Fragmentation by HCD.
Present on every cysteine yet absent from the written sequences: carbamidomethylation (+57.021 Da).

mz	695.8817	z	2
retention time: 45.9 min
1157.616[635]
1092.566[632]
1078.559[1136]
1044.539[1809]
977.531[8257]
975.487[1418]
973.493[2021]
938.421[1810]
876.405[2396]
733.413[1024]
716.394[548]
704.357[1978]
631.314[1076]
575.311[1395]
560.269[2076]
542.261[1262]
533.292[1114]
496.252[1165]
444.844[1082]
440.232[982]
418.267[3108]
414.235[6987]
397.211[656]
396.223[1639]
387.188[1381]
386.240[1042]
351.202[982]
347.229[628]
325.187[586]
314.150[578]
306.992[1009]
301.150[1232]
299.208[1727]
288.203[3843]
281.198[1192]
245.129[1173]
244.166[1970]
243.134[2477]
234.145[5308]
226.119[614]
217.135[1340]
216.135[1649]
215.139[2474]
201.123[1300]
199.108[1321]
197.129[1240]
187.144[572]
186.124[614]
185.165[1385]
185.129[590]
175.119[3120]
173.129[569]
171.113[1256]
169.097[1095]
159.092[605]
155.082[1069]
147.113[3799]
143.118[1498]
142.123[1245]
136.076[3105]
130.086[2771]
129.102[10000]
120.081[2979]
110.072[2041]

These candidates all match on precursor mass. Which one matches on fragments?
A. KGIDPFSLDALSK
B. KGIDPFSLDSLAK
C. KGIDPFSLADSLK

The answer is A. Matched b and y ion counts: 14 for A, 10 for B and 10 for C.

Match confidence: 0.99
Fragment assignments:
120.08  imm F
129.10  y(1)-H2O
130.09  y(1)-NH3
143.12  internal GI-CO
147.11  y(1)
169.10  b(2)-NH3
171.11  internal GI
173.13  internal SL-CO
185.13  internal AL
186.12  b(2)
201.12  internal SL
216.14  y(2)-H2O
217.14  internal PF-CO
234.15  y(2)
245.13  internal PF
281.20  b(3)-H2O
299.21  b(3)
347.23  y(3)
386.24  a(4)
387.19  internal SLDA
396.22  b(4)-H2O
397.21  b(4)-NH3
414.24  b(4)
418.27  y(4)
533.29  y(5)
560.27  internal PFSLD
631.31  internal PFSLDA
733.41  y(7)
973.49  b(9)
977.53  y(9)
1044.54  b(10)
1092.57  y(10)
1157.62  b(11)